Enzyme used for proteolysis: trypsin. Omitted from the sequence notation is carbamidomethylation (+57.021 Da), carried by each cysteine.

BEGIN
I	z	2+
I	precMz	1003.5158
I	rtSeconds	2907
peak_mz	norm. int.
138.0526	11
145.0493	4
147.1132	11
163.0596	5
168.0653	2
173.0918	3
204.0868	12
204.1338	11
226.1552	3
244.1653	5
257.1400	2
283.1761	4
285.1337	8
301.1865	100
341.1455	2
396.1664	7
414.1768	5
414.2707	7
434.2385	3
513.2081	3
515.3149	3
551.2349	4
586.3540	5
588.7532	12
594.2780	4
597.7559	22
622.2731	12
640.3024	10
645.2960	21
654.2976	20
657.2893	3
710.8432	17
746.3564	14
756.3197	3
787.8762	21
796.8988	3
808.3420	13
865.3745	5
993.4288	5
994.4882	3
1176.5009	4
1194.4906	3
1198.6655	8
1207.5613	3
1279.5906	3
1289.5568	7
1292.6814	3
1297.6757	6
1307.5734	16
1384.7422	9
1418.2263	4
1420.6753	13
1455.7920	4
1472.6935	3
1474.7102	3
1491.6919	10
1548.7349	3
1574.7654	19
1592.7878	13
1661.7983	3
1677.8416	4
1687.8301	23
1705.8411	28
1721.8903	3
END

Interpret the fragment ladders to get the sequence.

The precursor is at m/z 1003.5158, its charge is 2+, and its neutral mass is 2005.017 Da.

y ladder, read from the C-terminal end, beginning with water plus a proton (19.018):
y1 147.1132: +128.0954 = K
y2 204.1338: +57.0206 = G
y3 301.1865: +97.0527 = P
y4 414.2707: +113.0842 = L/I
y5 515.3149: +101.0442 = T
y6 586.3540: +71.0391 = A
y ion 1198.6655: +612.3115 = an unassigned stretch
y ion 1384.7422: +186.0767 = W
y ion 1455.7920: +71.0498 = A
y ion 1721.8903: +266.0983 = possibly E + H
How far from the last y ion to MH+? 284.13 = possibly F + H

Stepping through the b ions from the N-terminus, beginning from a proton (1.007):
b2 285.1337: +284.1264 = possibly F + H
b3 414.1768: +129.0431 = E
b4 551.2349: +137.0581 = H
b5 622.2731: +71.0382 = A
b6 808.3420: +186.0689 = W
b7 865.3745: +57.0325 = G
b8 993.4288: +128.0543 = Q
b10 1194.4906: +201.0618 = possibly N + S
b11 1307.5734: +113.0828 = L/I
b12 1420.6753: +113.1019 = L/I
b ion 1705.8411: +285.1658 = possibly V + W
Spacing between the final b ion and MH+ minus water: 282.17 = an unassigned stretch

Combined: [284.1264 Da]EHAWGQ[201.0618 Da]LLATLPGK. These steps give only the mass of each gap. I and L are not distinguished.

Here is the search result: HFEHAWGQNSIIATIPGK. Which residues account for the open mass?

Gap 284.1264 -> HF (284.127)
Gap 201.0618 -> NS (201.075)
Total: 2005.017 Da calculated, 2005.017 Da from the precursor.

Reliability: 99%
Fragment matches:
y1 147.11
y2 204.13
y3 301.19
y4 414.27
y5 515.31
y6 586.35
y12 1198.67
y13 1384.74
y14 1455.79
y16 1721.89
b2 285.13
b3 414.18
b4 551.23
b5 622.27
b6 808.34
b7 865.37
b8 993.43
b10 1194.49
b10^2 597.76
b11 1307.57
b11^2 654.30
b12 1420.68
b12^2 710.84
b13 1491.69
b13^2 746.36
b15 1705.84
y3-H2O 283.18
b3-H2O 396.17
b10-H2O 1176.50
b10-H2O^2 588.75
b11-H2O^2 645.30
b14-H2O 1574.77
b14-H2O^2 787.88
b15-H2O 1687.83
a2 257.14
a5 594.28
a11 1279.59
a15 1677.84
int AT 173.09